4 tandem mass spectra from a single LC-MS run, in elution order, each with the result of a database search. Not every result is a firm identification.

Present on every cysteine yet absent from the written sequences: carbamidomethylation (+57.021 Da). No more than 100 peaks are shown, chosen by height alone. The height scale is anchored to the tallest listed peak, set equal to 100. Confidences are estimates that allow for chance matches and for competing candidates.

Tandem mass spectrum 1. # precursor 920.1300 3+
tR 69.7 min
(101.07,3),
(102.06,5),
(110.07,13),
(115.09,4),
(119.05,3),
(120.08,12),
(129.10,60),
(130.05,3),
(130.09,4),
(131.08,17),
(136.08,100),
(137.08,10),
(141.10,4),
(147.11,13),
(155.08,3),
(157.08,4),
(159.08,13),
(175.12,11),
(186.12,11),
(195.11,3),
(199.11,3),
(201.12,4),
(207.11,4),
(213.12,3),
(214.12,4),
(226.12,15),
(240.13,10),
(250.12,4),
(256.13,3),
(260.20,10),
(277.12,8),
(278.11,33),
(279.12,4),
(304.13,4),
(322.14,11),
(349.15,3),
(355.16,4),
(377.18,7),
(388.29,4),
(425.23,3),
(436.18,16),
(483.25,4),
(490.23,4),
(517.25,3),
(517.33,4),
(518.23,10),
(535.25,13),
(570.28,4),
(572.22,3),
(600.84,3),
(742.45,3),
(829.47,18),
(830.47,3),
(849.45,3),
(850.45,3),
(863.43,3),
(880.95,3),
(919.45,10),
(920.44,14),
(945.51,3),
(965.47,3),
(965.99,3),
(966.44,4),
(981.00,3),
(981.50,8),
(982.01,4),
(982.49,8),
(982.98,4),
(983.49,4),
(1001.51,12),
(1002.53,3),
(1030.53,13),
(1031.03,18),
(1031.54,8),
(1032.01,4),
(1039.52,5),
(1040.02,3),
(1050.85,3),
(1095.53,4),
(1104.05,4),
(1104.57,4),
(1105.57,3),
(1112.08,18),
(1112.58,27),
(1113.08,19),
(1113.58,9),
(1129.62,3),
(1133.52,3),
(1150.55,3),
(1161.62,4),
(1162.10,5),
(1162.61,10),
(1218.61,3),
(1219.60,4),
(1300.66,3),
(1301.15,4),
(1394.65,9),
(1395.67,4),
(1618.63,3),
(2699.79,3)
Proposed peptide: SAYNVYVAERFQ(+0.98)EAKGDSPQEKLK
Confidence: 0.65
Also possible: SAYNVYVAERFQEAKGDSPQEKLK selected as M+1 [0.30]
Peak annotations for the first candidate: 147.11 y1, 260.20 y2, 388.29 y3, 517.33 y4, 742.45 y6, 829.47 y7, 1001.51 y9, 1129.62 y10, 600.84 y11++, 981.50 y17++, 1112.58 y19++, 1162.10 y20++, 159.08 b2, 322.14 b3, 436.18 b4, 535.25 b5, 1300.66 b11, 965.47 b17++, 129.10 y1-H2O, 130.09 y1-NH3, 1104.05 y19-NH3++, 304.13 b3-H2O, 517.25 b5-H2O, 518.23 b5-NH3, 131.08 a2, 186.12 int(KG), 214.12 int(NV), 226.12 int(PQ), 250.12 int(YN-CO), 277.12 int(FQ(+0.98)), 278.11 int(YN), 349.15 int(AYN), 355.16 int(PQE), 377.18 int(YNV), 483.25 int(PQEK), 101.07 imm. Q, 102.06 imm. E, 120.08 imm. F, 136.08 imm. Y, 137.08 imm. Y 13C, 279.12 int(YN) 13C, 830.47 y7 13C, 982.01 y17++ 13C, 1113.08 y19++ 13C, 1113.58 y19++ 13C2, 1162.61 y20++ 13C

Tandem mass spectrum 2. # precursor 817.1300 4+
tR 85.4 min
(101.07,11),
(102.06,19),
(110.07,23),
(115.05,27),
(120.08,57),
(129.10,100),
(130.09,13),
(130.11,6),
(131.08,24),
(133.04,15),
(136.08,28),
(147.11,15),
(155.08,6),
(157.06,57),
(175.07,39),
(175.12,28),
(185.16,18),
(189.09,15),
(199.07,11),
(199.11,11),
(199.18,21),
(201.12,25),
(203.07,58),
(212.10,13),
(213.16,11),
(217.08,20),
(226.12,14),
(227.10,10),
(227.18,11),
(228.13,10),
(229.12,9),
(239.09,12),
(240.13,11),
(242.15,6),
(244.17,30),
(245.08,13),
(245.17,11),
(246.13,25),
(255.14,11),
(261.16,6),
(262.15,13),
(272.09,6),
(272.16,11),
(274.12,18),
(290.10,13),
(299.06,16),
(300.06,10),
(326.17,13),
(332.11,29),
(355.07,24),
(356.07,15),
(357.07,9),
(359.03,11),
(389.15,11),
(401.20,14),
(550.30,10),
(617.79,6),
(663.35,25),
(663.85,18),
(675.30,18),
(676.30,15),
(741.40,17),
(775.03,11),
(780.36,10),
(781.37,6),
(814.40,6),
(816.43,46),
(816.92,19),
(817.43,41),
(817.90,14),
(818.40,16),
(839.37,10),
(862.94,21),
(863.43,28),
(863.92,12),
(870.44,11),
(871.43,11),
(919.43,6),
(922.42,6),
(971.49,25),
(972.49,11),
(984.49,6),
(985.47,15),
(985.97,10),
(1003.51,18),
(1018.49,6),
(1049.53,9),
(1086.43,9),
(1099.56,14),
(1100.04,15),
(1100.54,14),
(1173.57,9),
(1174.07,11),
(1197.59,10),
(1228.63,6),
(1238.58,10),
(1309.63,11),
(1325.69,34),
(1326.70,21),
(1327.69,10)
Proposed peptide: SDSEDICLFTKDEPNSTPEKTEQFYRK selected as M+1
Confidence: 0.75
Also possible: SDSEDICLFTKDEPN(+0.98)STPEKTEQFYRK [0.15]
Peak annotations for the first candidate: 147.11 y1, 741.40 y5, 870.44 y6, 971.49 y7, 550.30 y8++, 1228.63 y9, 1325.69 y10, 663.35 y10++, 862.94 y14++, 1309.63 y21++, 203.07 b2, 290.10 b3, 129.10 y1-H2O, 130.09 y1-NH3, 272.09 b3-H2O, 175.07 a2, 332.11 int(DSE), 389.15 int(DIC), 101.07 imm. Q, 102.06 imm. E, 120.08 imm. F, 133.04 imm. C(cam), 136.08 imm. Y, 130.11 y1-H2O 13C, 1326.70 y10 13C

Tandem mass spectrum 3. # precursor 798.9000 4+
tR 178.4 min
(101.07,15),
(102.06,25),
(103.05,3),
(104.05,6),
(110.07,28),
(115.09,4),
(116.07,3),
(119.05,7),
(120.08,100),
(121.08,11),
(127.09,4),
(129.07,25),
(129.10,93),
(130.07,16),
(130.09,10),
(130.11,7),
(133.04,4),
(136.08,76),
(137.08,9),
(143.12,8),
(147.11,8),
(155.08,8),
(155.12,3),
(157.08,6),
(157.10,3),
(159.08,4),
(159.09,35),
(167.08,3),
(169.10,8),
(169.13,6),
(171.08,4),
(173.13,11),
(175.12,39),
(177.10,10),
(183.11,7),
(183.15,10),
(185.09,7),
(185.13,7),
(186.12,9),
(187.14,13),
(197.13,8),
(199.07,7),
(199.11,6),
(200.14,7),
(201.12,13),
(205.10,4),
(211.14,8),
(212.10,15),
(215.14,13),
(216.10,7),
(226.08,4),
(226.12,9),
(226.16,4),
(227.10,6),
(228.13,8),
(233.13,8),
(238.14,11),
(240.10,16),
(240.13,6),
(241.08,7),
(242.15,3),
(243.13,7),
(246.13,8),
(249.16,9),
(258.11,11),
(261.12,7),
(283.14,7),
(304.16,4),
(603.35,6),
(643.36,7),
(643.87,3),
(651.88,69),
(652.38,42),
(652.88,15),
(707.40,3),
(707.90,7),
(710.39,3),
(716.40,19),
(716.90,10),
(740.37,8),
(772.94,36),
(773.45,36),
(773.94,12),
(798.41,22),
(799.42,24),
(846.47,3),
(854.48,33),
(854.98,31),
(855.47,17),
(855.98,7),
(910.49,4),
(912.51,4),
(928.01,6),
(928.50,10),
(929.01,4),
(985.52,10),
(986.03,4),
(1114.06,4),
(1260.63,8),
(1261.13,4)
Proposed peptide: EQWTKYEEENFYLEPYLKEVIRER selected as M+1
Confidence: 0.85
Peak annotations: 175.12 y1, 304.16 y2, 603.35 y9++, 651.88 y10++, 716.40 y11++, 772.94 y12++, 854.48 y13++, 928.01 y14++, 1114.06 y17++, 258.11 b2, 912.51 y7-NH3, 643.36 y10-NH3++, 707.40 y11-H2O++, 707.90 y11-NH3++, 240.10 b2-H2O, 241.08 b2-NH3, 102.06 a1, 199.11 int(EP-CO), 215.14 int(LE-CO), 227.10 int(EP), 233.13 int(PY-CO), 243.13 int(LE), 261.12 int(PY), 101.07 imm. Q, 120.08 imm. F, 136.08 imm. Y, 159.09 imm. W, 121.08 imm. F 13C, 137.08 imm. Y 13C, 643.87 y10-NH3++ 13C, 652.38 y10++ 13C, 652.88 y10++ 13C2, 716.90 y11++ 13C, 773.45 y12++ 13C, 854.98 y13++ 13C, 855.47 y13++ 13C2, 855.98 y13++ 13C3

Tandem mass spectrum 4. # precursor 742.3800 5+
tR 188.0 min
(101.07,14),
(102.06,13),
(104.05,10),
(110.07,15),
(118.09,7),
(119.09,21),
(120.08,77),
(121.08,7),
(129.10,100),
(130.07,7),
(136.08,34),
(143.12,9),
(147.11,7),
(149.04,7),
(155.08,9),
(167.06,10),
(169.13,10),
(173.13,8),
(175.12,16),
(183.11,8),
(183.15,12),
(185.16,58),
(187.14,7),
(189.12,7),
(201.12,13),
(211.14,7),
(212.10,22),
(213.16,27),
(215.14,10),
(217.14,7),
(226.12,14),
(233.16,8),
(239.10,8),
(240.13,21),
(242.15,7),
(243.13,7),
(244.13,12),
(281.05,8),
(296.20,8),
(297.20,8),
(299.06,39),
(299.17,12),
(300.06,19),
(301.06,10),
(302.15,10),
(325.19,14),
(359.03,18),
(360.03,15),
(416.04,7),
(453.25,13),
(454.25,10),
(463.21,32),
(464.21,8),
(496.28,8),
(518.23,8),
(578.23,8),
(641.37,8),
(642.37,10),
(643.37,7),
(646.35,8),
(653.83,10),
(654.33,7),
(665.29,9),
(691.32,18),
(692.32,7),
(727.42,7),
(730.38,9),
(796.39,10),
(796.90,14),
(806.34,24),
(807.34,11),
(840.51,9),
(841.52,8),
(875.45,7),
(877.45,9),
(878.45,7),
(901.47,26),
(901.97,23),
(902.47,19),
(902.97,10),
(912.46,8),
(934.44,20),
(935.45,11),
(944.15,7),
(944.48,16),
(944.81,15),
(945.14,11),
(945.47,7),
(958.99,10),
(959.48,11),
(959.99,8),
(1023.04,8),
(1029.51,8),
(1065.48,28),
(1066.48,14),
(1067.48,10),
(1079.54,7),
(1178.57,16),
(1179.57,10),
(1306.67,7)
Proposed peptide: VLMEKEFPGFLENQKDPLAVDKIMKDLDQCR selected as M+1
Confidence: 0.90
Peak annotations: 175.12 y1, 463.21 y3, 578.23 y4, 691.32 y5, 806.34 y6, 934.44 y7, 1065.48 y8, 1306.67 y10, 653.83 y10++, 796.39 y13++, 901.47 y15++, 958.99 y16++, 1023.04 y17++, 944.15 y24+++, 213.16 b2, 730.38 b6, 877.45 b7, 1178.57 b10, 646.35 b11++, 944.48 b16-H2O++, 185.16 a2, 302.15 int(FPG), 518.23 int(MEKE), 101.07 imm. Q, 102.06 imm. E, 104.05 imm. M, 120.08 imm. F, 121.08 imm. F 13C, 464.21 y3 13C, 654.33 y10++ 13C, 692.32 y5 13C, 807.34 y6 13C, 878.45 b7 13C, 901.97 y15++ 13C, 902.47 y15++ 13C2, 902.97 y15++ 13C3, 935.45 y7 13C, 959.48 y16++ 13C, 959.99 y16++ 13C2, 1066.48 y8 13C, 1067.48 y8 13C2, 1179.57 b10 13C

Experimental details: organism=Homo sapiens. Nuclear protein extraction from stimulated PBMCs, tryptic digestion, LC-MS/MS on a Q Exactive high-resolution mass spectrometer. Sample details: material: peripheral blood mononuclear cells; treatment: inflammatory stimulation; extract: nuclear proteins; method: Q Exactive LC-MS/MS. The peptides result from digestion with trypsin. MS/MS fragmentation: HCD.